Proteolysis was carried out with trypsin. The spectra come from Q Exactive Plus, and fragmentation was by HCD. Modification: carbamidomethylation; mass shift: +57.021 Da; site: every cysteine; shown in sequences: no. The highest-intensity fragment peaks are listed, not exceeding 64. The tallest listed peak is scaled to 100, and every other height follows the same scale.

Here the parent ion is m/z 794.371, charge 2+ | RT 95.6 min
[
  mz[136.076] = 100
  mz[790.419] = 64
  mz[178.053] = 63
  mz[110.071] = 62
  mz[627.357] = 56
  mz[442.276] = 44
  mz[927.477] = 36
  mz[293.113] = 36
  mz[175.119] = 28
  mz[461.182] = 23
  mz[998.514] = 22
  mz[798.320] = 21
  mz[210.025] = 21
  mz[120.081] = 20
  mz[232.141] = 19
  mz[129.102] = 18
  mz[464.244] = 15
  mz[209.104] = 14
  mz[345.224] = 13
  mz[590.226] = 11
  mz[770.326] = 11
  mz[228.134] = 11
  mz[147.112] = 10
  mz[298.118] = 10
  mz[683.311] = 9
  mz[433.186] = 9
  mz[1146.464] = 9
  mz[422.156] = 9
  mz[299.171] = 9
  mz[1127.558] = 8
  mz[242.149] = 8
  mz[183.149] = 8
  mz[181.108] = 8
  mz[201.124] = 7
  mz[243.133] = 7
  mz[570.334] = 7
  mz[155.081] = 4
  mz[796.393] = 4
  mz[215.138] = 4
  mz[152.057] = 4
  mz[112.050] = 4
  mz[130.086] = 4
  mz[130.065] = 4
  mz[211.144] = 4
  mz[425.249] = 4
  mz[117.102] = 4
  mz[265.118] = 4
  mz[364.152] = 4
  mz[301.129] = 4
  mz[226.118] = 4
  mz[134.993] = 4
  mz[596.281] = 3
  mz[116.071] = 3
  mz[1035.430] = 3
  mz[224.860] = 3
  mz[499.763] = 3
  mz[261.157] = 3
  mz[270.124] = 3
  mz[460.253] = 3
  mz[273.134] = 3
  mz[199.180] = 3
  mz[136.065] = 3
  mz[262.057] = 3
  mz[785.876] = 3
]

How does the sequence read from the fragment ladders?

For the precursor at m/z 794.371 in charge state 2+, the neutral mass is 1586.727 Da.

y series, read from the C-terminus, beginning at water plus a proton (19.018):
y1 175.119: +156.101 = R
y2 232.141: +57.022 = G
y3 345.224: +113.083 = L/I
y4 442.276: +97.052 = P
y5 570.334: +128.058 = Q
y6 627.357: +57.023 = G
y7 790.419: +163.062 = Y
y8 927.477: +137.058 = H
y9 998.514: +71.037 = A
y10 1127.558: +129.044 = E
Mass difference, last y ion to MH+: 460.18 = an unassigned stretch

Stepping through the b ions from the N-terminus, beginning from a proton (1.007):
b ion 298.118: +297.111 = an unassigned stretch
b ion 461.182: +163.064 = Y
b ion 590.226: +129.044 = E
b ion 798.320: +208.094 = possibly A + H
b ion 1146.464: +348.144 = an unassigned stretch

So far the sequence reads [297.111 Da]YEAHYGQPLGR, with masses in place of the unread parts. Leu and Ile weigh the same, so both are written L.

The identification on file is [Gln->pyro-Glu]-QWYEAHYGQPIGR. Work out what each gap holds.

297.111: [Gln->pyro-Glu]-QW, 297.111 by calculation
Total: 1586.727 Da calculated, 1586.727 Da from the precursor.

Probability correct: 99%
Fragment assignments: imm(Y) 136.076; y7 790.419; imm(H) 110.071; y6 627.357; y4 442.276; y8 927.477; int(YE) 293.113; y1 175.119; b3 461.182; y9 998.514; b6 798.320; y2 232.141; y8++ 464.244; int(AH) 209.104; y3 345.224; b4 590.226; a6 770.326; b2 298.118; a3 433.186; b9 1146.464; y10 1127.558; int(PI-CO) 183.149; int(AH-CO) 181.108; y5 570.334; int(PI) 211.144; y4-NH3 425.249; int(YE-CO) 265.118; int(YEA) 364.152; int(HY) 301.129; int(QP) 226.118; y9++ 499.763; a2 270.124; int(HY-CO) 273.134